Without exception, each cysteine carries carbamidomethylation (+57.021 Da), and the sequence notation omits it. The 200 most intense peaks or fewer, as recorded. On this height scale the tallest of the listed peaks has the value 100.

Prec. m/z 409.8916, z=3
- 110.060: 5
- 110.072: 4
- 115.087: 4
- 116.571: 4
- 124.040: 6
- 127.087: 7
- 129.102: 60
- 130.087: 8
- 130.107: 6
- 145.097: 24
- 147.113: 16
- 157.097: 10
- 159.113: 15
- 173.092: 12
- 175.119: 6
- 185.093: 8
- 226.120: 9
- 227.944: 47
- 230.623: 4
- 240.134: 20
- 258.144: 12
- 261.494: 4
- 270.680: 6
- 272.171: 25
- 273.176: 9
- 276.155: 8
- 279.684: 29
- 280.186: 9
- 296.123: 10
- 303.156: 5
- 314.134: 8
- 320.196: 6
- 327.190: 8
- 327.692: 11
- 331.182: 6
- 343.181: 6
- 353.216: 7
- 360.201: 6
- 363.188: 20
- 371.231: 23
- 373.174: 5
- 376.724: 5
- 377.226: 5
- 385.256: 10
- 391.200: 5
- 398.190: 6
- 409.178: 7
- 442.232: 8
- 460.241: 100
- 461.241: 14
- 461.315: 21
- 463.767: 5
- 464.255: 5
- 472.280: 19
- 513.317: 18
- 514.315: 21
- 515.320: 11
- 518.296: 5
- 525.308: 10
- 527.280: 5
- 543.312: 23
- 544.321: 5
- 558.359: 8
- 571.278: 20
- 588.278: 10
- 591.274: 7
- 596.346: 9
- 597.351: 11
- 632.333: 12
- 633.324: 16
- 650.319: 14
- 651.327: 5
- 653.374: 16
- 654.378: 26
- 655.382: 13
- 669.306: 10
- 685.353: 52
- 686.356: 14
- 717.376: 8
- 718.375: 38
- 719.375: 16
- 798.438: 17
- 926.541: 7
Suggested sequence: ATEKLPQPSEK [99%]
PTMs: none | Molecular formula: C53H90N14O19 | Backbone bonds with an ion: 8 of 10 | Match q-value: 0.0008 | Observed mass: 1226.653 Da | Order taken from the database: A1-T2, P6-Q7
Peaks accounted for: {"147.113": "y1", "276.155": "y2", "363.188": "y3", "460.241": "y4", "230.623": "y4++", "685.353": "y6", "343.181": "y6++", "798.438": "y7", "926.541": "y8", "463.767": "y8++", "173.092": "b2", "543.312": "b5", "129.102": "y1-H2O", "130.087": "y1-NH3", "258.144": "y2-H2O", "442.232": "y4-H2O", "571.278": "y5-NH3", "525.308": "b5-H2O", "145.097": "a2", "515.320": "a5", "296.123": "internal PSE-H2O", "314.134": "internal PSE", "353.216": "internal EKL-H2O", "371.231": "internal EKL", "472.280": "internal TEKL", "130.107": "y1-H2O 13C", "461.241": "y4 13C", "686.356": "y6 13C"}

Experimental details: The study covers Mus musculus and Heterocephalus glaber. The sample: extract: in-gel tryptic digest. Protease used: trypsin. Instrument = Orbitrap Exploris 480; fragmentation = HCD.